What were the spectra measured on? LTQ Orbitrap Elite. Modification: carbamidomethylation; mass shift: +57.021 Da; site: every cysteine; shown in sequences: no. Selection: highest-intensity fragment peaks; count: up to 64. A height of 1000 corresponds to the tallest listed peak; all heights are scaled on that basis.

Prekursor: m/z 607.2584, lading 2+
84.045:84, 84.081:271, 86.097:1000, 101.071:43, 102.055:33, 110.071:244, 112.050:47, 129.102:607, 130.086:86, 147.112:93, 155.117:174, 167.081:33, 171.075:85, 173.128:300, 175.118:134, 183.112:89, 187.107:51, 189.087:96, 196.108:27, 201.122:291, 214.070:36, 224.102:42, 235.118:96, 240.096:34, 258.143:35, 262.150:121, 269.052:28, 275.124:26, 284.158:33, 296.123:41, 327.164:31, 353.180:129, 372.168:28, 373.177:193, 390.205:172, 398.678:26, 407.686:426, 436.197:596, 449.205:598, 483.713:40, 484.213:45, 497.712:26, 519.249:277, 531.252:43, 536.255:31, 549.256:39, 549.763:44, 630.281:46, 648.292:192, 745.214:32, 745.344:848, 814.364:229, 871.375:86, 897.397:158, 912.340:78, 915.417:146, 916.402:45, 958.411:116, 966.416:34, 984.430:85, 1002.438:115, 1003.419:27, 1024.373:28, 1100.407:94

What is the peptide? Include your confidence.
ISTS[+79.9663]PEEQSR
Probability: 99%

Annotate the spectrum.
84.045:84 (immonium E-H2O), 84.081:271 (?), 86.097:1000 (immonium L/I), 101.071:43 (immonium Q), 102.055:33 (immonium E), 110.071:244 (?), 112.050:47 (?), 129.102:607 (?), 130.086:86 (?), 147.112:93 (?), 155.117:174 (?), 167.081:33 (?), 171.075:85 (internal ST-H2O), 173.128:300 (a2), 175.118:134 (y1), 183.112:89 (b2-H2O), 187.107:51 (?), 189.087:96 (internal ST), 196.108:27 (?), 201.122:291 (b2), 214.070:36 (?), 224.102:42 (?), 235.118:96 (?), 240.096:34 (?), 258.143:35 (?), 262.150:121 (y2), 269.052:28 (internal TS[+79.9663]), 275.124:26 (?), 284.158:33 (b3-H2O), 296.123:41 (?), 327.164:31 (?), 353.180:129 (?), 372.168:28 (?), 373.177:193 (y6(2+)), 390.205:172 (y3), 398.678:26 (?), 407.686:426 (y7-H3PO4(2+)), 436.197:596 (?), 449.205:598 (?), 483.713:40 (?), 484.213:45 (?), 497.712:26 (?), 519.249:277 (y4), 531.252:43 (?), 536.255:31 (?), 549.256:39 (?), 549.763:44 (?), 630.281:46 (y5-H2O), 648.292:192 (y5), 745.214:32 (?), 745.344:848 (y6), 814.364:229 (y7-H3PO4), 871.375:86 (?), 897.397:158 (?), 912.340:78 (y7), 915.417:146 (y8-H3PO4), 916.402:45 (?), 958.411:116 (?), 966.416:34 (?), 984.430:85 (?), 1002.438:115 (y9-H3PO4), 1003.419:27 (?), 1024.373:28 (?), 1100.407:94 (?)

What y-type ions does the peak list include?
y1, y2, y3, y4, y5, y6 and y7.

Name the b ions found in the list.
b2.

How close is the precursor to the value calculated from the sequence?
Expected m/z 607.2585; deviation -0.1 ppm.